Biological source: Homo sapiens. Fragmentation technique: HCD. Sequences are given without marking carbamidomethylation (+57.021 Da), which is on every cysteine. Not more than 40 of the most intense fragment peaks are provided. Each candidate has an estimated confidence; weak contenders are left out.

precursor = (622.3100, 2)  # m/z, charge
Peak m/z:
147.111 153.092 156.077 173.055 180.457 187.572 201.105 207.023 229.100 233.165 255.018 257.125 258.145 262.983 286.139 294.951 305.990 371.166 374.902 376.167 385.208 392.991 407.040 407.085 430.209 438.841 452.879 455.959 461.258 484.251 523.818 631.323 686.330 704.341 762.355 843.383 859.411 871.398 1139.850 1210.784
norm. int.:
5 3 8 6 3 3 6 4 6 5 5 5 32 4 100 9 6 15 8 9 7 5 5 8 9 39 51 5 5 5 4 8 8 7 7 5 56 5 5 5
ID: DGLVPMFINTH
Estimated confidence: 99%
Not ruled out: n/a
Mods: none | Monoisotopic mass: 1242.6067 Da | Bonds covered: 9 of 10 | Source protein: Endoplasmic reticulum mannosyl-oligosaccharide 1,2-alpha-mannosidase (MAN1B1, Q9UKM7) | Protein positions: 436-446 | Precursor neutral mass: 1242.605 Da
Marked peaks: {"y(1)": 156.077, "y(2)": 257.125, "y(3)": 371.166, "y(4)": 484.251, "y(5)": 631.323, "y(6)": 762.355, "y(7)": 859.411, "y(7)²⁺": 430.209, "b(2)": 173.055, "b(3)": 286.139, "b(4)": 385.208, "a(3)": 258.145, "internal PM-CO": 201.105, "internal PM": 229.100, "internal PMF": 376.167, "internal PMFINT": 704.341}